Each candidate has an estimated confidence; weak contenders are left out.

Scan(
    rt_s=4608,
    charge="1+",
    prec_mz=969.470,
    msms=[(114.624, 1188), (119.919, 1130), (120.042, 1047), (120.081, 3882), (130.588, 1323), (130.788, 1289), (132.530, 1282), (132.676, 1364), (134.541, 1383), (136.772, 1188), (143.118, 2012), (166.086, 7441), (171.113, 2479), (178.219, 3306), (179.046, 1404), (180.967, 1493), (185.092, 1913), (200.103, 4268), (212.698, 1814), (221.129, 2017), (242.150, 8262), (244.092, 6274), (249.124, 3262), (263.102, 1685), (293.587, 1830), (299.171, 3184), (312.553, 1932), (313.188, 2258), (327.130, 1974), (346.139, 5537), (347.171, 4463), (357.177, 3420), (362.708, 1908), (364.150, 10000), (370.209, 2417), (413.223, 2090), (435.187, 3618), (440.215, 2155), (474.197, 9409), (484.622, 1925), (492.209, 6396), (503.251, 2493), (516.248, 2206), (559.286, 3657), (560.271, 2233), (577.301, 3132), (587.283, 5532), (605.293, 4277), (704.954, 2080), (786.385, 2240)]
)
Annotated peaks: y1 (166.09) | b2 (249.12) | b3 (364.15) | b4 (435.19) | b5 (492.21) | b6 (605.29) | y3-18 (347.17) | b5-18 (474.20) | b6-18 (587.28) | b8-18 (786.39) | a2 (221.13) | a6 (577.30) | int(AGL) (242.15) | int(DAG) (244.09) | int(GLQ) (299.17) | int(LQA) (313.19) | int(DAGL) (357.18) | int(AGLQ) (370.21) | Imm-F (120.08)
Peptide candidates:
1. TFDAGLQAF [99%]
Theoretical neutral mass: 968.4603 Da
Cleavages seen: 6 of 8
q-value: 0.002
Observed mass: 968.463 Da

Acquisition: Sample source (organism): Homo sapiens. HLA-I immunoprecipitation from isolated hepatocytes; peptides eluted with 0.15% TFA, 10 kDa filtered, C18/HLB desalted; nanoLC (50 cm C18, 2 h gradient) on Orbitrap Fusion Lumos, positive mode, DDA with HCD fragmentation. Conditions of this sample: extract: HLA-I bound peptides (immunoprecipitation). The peptides under study were measured in the absence of a protease digestion step. Fragmentation was carried out by HCD, with Orbitrap Fusion Lumos as the instrument.